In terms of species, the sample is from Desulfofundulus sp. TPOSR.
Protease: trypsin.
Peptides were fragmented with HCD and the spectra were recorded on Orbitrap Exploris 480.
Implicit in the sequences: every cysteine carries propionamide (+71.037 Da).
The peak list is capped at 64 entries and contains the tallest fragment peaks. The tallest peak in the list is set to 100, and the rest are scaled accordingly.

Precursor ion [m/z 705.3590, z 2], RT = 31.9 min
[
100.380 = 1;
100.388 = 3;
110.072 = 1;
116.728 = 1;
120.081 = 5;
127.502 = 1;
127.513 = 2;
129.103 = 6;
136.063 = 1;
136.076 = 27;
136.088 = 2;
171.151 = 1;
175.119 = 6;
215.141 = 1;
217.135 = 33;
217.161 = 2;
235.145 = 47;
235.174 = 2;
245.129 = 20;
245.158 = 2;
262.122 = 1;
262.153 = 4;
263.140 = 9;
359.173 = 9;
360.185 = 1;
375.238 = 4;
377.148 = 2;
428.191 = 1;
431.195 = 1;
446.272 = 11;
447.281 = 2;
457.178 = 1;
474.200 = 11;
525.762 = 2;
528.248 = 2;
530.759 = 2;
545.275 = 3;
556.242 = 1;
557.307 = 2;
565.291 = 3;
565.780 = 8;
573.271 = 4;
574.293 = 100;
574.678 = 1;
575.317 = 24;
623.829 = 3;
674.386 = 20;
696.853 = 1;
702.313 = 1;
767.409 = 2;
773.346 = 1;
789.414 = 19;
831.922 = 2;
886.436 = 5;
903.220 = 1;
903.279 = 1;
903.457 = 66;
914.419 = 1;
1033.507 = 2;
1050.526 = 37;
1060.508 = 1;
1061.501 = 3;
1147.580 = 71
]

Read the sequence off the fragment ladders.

In neutral form, the 2+ precursor at m/z 705.3590 has a mass of 1408.703 Da.

y ions: C-terminus first, starting mass water plus a proton (19.018):
y1 175.119: +156.101 = R
y2 262.153: +87.034 = S
y3 375.238: +113.085 = L/I
y4 446.272: +71.034 = A
y5 575.317: +129.045 = E
y6 674.386: +99.069 = V
y7 789.414: +115.028 = D
y8 903.457: +114.043 = N
y9 1050.526: +147.069 = F
y10 1147.580: +97.054 = P
MH+ minus the last y ion: 262.13 = a gap that could be V + Y

Result: [gap 262.13]PFNDVEALSR, incomplete where a mass is shown. Leu and Ile weigh the same, so both are written L.

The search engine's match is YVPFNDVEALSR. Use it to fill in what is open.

262.13: YV, 262.132 by calculation
Total: 1408.699 Da calculated, 1408.703 Da from the precursor.

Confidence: 0.99
Labelled peaks: y1 at 175.119, y2 at 262.153, y3 at 375.238, y4 at 446.272, y5 at 575.317, y6 at 674.386, y7 at 789.414, y8 at 903.457, y9 at 1050.526, y9 2+ at 525.762, y10 at 1147.580, y10 2+ at 574.293, y11 2+ at 623.829, b2 at 263.140, y5-H2O at 557.307, y8-NH3 at 886.436, y9-NH3 at 1033.507, y10-H2O 2+ at 565.291, y10-NH3 2+ at 565.780, b2-H2O at 245.129, a2 at 235.145, prec-NH3 2+ at 696.853, internal-FN at 262.122, internal-PFN at 359.173, internal-FND at 377.148, internal-PFND at 474.200, internal-PFNDV at 573.271, internal-PFNDVE at 702.313, Imm-F at 120.081, Imm-Y at 136.076